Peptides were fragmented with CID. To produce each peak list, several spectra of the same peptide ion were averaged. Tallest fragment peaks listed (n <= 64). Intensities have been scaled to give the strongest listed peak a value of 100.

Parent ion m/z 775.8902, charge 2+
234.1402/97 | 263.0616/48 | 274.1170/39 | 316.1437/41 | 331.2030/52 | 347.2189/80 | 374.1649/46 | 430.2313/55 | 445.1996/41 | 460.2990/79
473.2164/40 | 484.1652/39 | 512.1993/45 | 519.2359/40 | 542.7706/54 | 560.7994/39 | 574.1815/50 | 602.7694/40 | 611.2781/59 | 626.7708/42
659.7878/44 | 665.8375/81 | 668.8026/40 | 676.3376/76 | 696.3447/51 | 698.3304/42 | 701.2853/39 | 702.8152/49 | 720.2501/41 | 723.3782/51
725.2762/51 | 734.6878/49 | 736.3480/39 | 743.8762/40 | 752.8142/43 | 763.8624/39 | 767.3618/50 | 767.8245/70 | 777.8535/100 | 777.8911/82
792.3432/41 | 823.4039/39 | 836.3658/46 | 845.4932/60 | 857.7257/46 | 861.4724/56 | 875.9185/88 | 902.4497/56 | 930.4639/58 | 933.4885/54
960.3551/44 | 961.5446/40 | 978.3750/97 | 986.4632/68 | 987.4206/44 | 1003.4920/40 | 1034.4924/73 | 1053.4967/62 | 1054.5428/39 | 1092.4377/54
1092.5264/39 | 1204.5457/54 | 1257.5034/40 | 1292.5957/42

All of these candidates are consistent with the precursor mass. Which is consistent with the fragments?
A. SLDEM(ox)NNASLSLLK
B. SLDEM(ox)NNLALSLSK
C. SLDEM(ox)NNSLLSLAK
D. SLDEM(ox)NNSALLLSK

Candidate D.

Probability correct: 0.99
Marked peaks: y2 234.1402 | b3 316.1437 | y3 347.2189 | b4 445.1996 | y4 460.2990 | y13-18(2+) 723.3782 | prec-64(2+) 743.8762 | prec-17(2+) 767.3618 | y8 845.4932 | b9-18 960.3551 | b9 978.3750 | b11 1204.5457